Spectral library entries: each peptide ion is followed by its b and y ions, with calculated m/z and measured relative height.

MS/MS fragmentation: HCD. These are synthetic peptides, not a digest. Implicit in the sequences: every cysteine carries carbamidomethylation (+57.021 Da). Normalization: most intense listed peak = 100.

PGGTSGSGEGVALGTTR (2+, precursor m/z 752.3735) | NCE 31
(155.081 m/z, 33)(b(2))  (175.119 m/z, 20)(y(1))  (212.103 m/z, 45)(b(3))  (276.167 m/z, 10)(y(2))  (313.151 m/z, 33)(b(4))
(400.183 m/z, 10)(b(5))  (434.236 m/z, 56)(y(4))  (457.204 m/z, 7)(b(6))  (547.320 m/z, 43)(y(5))  (601.258 m/z, 6)(b(8))
(618.357 m/z, 69)(y(6))  (717.425 m/z, 14)(y(7))  (730.300 m/z, 14)(b(9))  (774.447 m/z, 95)(y(8))  (886.390 m/z, 15)(b(11))
(903.489 m/z, 24)(y(9))  (957.427 m/z, 12)(b(12))  (960.511 m/z, 71)(y(10))  (1047.543 m/z, 65)(y(11))  (1070.511 m/z, 6)(b(13))
(1104.564 m/z, 92)(y(12))  (1191.596 m/z, 100)(y(13))  (1292.644 m/z, 21)(y(14))  (1349.666 m/z, 29)(y(15))  (1406.687 m/z, 56)(y(16))

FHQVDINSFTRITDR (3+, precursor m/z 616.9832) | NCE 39
(175.119 m/z, 92)(y(1))  (285.135 m/z, 100)(b(2))  (290.146 m/z, 2)(y(2))  (381.217 m/z, 2)(y(6)++)  (391.194 m/z, 9)(y(3))
(413.193 m/z, 17)(b(3))  (454.751 m/z, 3)(y(7)++)  (498.267 m/z, 5)(y(8)++)  (504.278 m/z, 9)(y(4))  (555.289 m/z, 7)(y(9)++)
(611.831 m/z, 65)(y(10)++)  (627.289 m/z, 3)(b(5))  (669.344 m/z, 24)(y(11)++)  (718.878 m/z, 45)(y(12)++)  (782.908 m/z, 42)(y(13)++)

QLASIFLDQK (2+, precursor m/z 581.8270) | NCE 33
(147.113 m/z, 14)(y(1))  (242.150 m/z, 22)(b(2))  (275.171 m/z, 44)(y(2))  (313.187 m/z, 12)(b(3))  (390.198 m/z, 40)(y(3))
(400.219 m/z, 2)(b(4))  (503.282 m/z, 36)(y(4))  (650.351 m/z, 100)(y(5))  (763.435 m/z, 26)(y(6))  (850.467 m/z, 41)(y(7))
(921.504 m/z, 67)(y(8))  (1016.541 m/z, 2)(b(9))  (1034.588 m/z, 6)(y(9))

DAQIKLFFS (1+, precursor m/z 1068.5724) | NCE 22
(315.130 m/z, 22)(b(3))  (428.214 m/z, 41)(b(4))  (556.309 m/z, 13)(b(5))  (641.366 m/z, 22)(y(5))  (669.393 m/z, 84)(b(6))
(754.450 m/z, 8)(y(6))  (816.461 m/z, 100)(b(7))  (882.508 m/z, 2)(y(7))  (953.545 m/z, 10)(y(8))  (963.530 m/z, 96)(b(8))

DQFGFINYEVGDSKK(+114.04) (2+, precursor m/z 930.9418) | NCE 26
(244.093 m/z, 85)(b(2))  (261.156 m/z, 26)(y(1))  (389.251 m/z, 12)(y(2))  (391.161 m/z, 23)(b(3))  (448.183 m/z, 30)(b(4))
(476.283 m/z, 45)(y(3))  (591.310 m/z, 14)(y(4))  (595.251 m/z, 49)(b(5))  (633.820 m/z, 3)(y(10)++)  (648.331 m/z, 89)(y(5))
(707.354 m/z, 5)(y(11)++)  (708.335 m/z, 26)(b(6))  (735.865 m/z, 9)(y(12)++)  (747.400 m/z, 50)(y(6))  (809.399 m/z, 64)(y(13)++)
(822.378 m/z, 10)(b(7))  (873.428 m/z, 8)(y(14)++)  (876.442 m/z, 46)(y(7))  (985.441 m/z, 15)(b(8))  (1039.505 m/z, 43)(y(8))
(1114.484 m/z, 9)(b(9))  (1153.548 m/z, 100)(y(9))  (1213.552 m/z, 9)(b(10))  (1266.632 m/z, 56)(y(10))  (1270.574 m/z, 1)(b(11))
(1385.601 m/z, 3)(b(12))  (1413.701 m/z, 16)(y(11))  (1470.722 m/z, 35)(y(12))  (1472.633 m/z, 1)(b(13))  (1600.728 m/z, 3)(b(14))
(1617.791 m/z, 15)(y(13))

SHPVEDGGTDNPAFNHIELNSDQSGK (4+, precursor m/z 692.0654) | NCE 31
(147.113 m/z, 3)(y(1))  (204.134 m/z, 8)(y(2))  (225.098 m/z, 79)(b(2))  (291.166 m/z, 11)(y(3))  (322.151 m/z, 3)(b(3))
(333.148 m/z, 2)(b(6)++)  (361.659 m/z, 3)(b(7)++)  (368.167 m/z, 1)(y(7)++)  (390.170 m/z, 2)(b(8)++)  (419.225 m/z, 10)(y(4))
(421.219 m/z, 11)(b(4))  (440.693 m/z, 3)(b(9)++)  (498.207 m/z, 3)(b(10)++)  (534.252 m/z, 4)(y(5))  (550.262 m/z, 10)(b(5))
(552.937 m/z, 18)(y(15)+++)  (555.228 m/z, 5)(b(11)++)  (614.302 m/z, 9)(y(11)++)  (621.284 m/z, 12)(y(6))  (639.273 m/z, 1)(b(13)++)
(665.289 m/z, 11)(b(6))  (671.323 m/z, 7)(y(12)++)  (722.310 m/z, 8)(b(7))  (735.327 m/z, 17)(y(7))  (744.857 m/z, 18)(y(13)++)
(779.332 m/z, 20)(b(8))  (780.376 m/z, 29)(y(14)++)  (828.902 m/z, 100)(y(15)++)  (848.411 m/z, 17)(y(8))  (880.380 m/z, 8)(b(9))
(885.924 m/z, 14)(y(16)++)  (943.437 m/z, 9)(y(17)++)  (977.453 m/z, 36)(y(9))  (995.406 m/z, 17)(b(10))  (1090.537 m/z, 13)(y(10))
(1109.449 m/z, 10)(b(11))  (1227.596 m/z, 5)(y(11))  (1341.639 m/z, 3)(y(12))  (1488.708 m/z, 2)(y(13))  (1559.745 m/z, 1)(y(14))

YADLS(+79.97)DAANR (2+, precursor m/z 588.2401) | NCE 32
(175.119 m/z, 44)(y(1))  (235.108 m/z, 83)(b(2))  (289.162 m/z, 17)(y(2))  (350.135 m/z, 100)(b(3))  (360.199 m/z, 31)(y(3))
(431.236 m/z, 96)(y(4))  (546.263 m/z, 54)(y(5))  (713.261 m/z, 37)(y(6))  (941.372 m/z, 28)(y(8))  (1012.410 m/z, 14)(y(9))

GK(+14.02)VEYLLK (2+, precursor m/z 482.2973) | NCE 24
(147.113 m/z, 86)(y(1))  (200.139 m/z, 20)(b(2))  (260.197 m/z, 36)(y(2))  (296.160 m/z, 2)(b(5)++)  (299.208 m/z, 12)(b(3))
(352.703 m/z, 9)(b(6)++)  (373.281 m/z, 2)(y(3))  (409.245 m/z, 3)(b(7)++)  (428.250 m/z, 20)(b(4))  (453.787 m/z, 3)(y(7)++)
(536.344 m/z, 18)(y(4))  (591.314 m/z, 25)(b(5))  (665.387 m/z, 10)(y(5))  (704.398 m/z, 100)(b(6))  (764.455 m/z, 46)(y(6))
(817.482 m/z, 98)(b(7))

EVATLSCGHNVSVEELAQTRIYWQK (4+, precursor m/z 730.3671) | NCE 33
(147.113 m/z, 100)(y(1))  (229.118 m/z, 81)(b(2))  (275.171 m/z, 38)(y(2))  (461.251 m/z, 33)(y(3))  (561.806 m/z, 24)(y(8)++)
(597.325 m/z, 38)(y(9)++)  (624.314 m/z, 19)(y(4))  (653.867 m/z, 38)(y(10)++)  (718.388 m/z, 29)(y(11)++)  (773.383 m/z, 48)(y(19)+++)
(782.910 m/z, 24)(y(12)++)  (802.394 m/z, 100)(y(20)+++)  (832.444 m/z, 24)(y(13)++)  (840.088 m/z, 33)(y(21)+++)  (873.771 m/z, 38)(y(22)+++)
(875.960 m/z, 48)(y(14)++)  (897.450 m/z, 48)(y(23)+++)  (925.494 m/z, 48)(y(15)++)  (982.515 m/z, 38)(y(16)++)  (994.547 m/z, 24)(y(7))
(1079.556 m/z, 24)(y(18)++)  (1122.605 m/z, 43)(y(8))  (1193.643 m/z, 38)(y(9))  (1306.727 m/z, 19)(y(10))  (1435.769 m/z, 19)(y(11))

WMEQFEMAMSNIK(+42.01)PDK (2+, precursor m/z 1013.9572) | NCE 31
(147.113 m/z, 7)(y(1))  (262.140 m/z, 15)(y(2))  (318.127 m/z, 26)(b(2))  (359.193 m/z, 100)(y(3))  (447.170 m/z, 18)(b(3))
(529.298 m/z, 51)(y(4))  (575.228 m/z, 8)(b(4))  (722.297 m/z, 5)(b(5))  (756.425 m/z, 5)(y(6))  (843.457 m/z, 27)(y(7))
(974.498 m/z, 26)(y(8))  (1045.535 m/z, 37)(y(9))  (1176.575 m/z, 39)(y(10))  (1305.618 m/z, 36)(y(11))  (1452.686 m/z, 25)(y(12))

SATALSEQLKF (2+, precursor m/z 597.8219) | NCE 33
(159.076 m/z, 88)(b(2))  (166.086 m/z, 34)(y(1))  (260.124 m/z, 64)(b(3))  (294.181 m/z, 86)(y(2))  (331.161 m/z, 36)(b(4))
(407.265 m/z, 25)(y(3))  (432.745 m/z, 8)(y(7)++)  (444.245 m/z, 14)(b(5))  (515.282 m/z, 2)(b(10)++)  (518.787 m/z, 2)(y(9)++)
(531.277 m/z, 3)(b(6))  (535.324 m/z, 16)(y(4))  (660.320 m/z, 2)(b(7))  (664.366 m/z, 20)(y(5))  (751.398 m/z, 100)(y(6))
(788.378 m/z, 3)(b(8))  (864.483 m/z, 80)(y(7))  (901.463 m/z, 3)(b(9))  (935.520 m/z, 47)(y(8))  (1036.567 m/z, 33)(y(9))
(1107.604 m/z, 1)(y(10))

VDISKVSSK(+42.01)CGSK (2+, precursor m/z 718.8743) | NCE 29
(147.113 m/z, 6)(y(1))  (215.103 m/z, 14)(b(2))  (234.145 m/z, 7)(y(2))  (291.166 m/z, 8)(y(3))  (328.187 m/z, 11)(b(3))
(415.219 m/z, 19)(b(4))  (451.197 m/z, 15)(y(4))  (511.769 m/z, 21)(y(9)++)  (543.314 m/z, 12)(b(5))  (555.285 m/z, 47)(y(10)++)
(611.827 m/z, 79)(y(11)++)  (621.302 m/z, 9)(y(5))  (642.382 m/z, 27)(b(6))  (669.340 m/z, 39)(y(12)++)  (708.334 m/z, 23)(y(6))
(729.414 m/z, 8)(b(7))  (795.367 m/z, 100)(y(7))  (894.435 m/z, 99)(y(8))  (986.552 m/z, 5)(b(9))  (1022.530 m/z, 27)(y(9))
(1109.562 m/z, 45)(y(10))  (1146.582 m/z, 2)(b(10))  (1222.646 m/z, 6)(y(11))  (1290.636 m/z, 4)(b(12))

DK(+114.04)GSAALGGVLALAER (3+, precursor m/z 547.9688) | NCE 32
(175.119 m/z, 9)(y(1))  (244.645 m/z, 1)(y(4)++)  (287.135 m/z, 3)(b(5)++)  (304.162 m/z, 6)(y(2))  (336.706 m/z, 5)(y(6)++)
(358.172 m/z, 7)(b(2))  (375.199 m/z, 27)(y(3))  (379.196 m/z, 3)(b(7)++)  (407.706 m/z, 7)(b(8)++)  (415.194 m/z, 1)(b(3))
(436.217 m/z, 6)(b(9)++)  (485.751 m/z, 5)(b(10)++)  (488.283 m/z, 56)(y(4))  (542.293 m/z, 4)(b(11)++)  (559.320 m/z, 100)(y(5))
(573.263 m/z, 5)(b(5))  (644.300 m/z, 31)(b(6))  (672.404 m/z, 92)(y(6))  (757.384 m/z, 12)(b(7))  (771.472 m/z, 7)(y(7))
(814.405 m/z, 6)(b(8))  (828.494 m/z, 13)(y(8))  (871.427 m/z, 58)(b(9))  (885.515 m/z, 32)(y(9))  (970.495 m/z, 33)(b(10))
(998.599 m/z, 2)(y(10))  (1083.579 m/z, 2)(b(11))  (1154.616 m/z, 3)(b(12))